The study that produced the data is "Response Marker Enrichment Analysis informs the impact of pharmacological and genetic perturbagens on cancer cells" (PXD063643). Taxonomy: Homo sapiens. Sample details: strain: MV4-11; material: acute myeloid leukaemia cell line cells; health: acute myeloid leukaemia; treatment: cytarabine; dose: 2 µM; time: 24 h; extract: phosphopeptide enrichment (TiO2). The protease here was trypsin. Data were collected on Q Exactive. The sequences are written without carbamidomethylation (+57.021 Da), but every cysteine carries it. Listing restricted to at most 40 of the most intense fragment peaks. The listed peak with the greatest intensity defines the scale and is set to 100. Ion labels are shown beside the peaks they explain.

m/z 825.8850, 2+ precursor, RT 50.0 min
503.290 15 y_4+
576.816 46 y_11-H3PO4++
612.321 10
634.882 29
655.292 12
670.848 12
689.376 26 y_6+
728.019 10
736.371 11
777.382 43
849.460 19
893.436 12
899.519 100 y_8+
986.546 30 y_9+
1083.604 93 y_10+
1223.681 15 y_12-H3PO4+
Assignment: DVDAS(+79.97)PSPLSVQDLK, probability 99%
PTMs: phosphorylation on S5
Monoisotopic mass: 1649.7549 Da
Share of listed intensity explained: 67%
Bond coverage: 5 of 14
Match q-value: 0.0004
Source protein: SURP and G-patch domain-containing protein 1 (SUGP1, Q8IWZ8)
Protein positions: 405-419
Species: Homo sapiens
Precursor neutral mass: 1649.755 Da
Stretches of unproven order: D1-S5, P8-L9, S10-V11, Q12-K15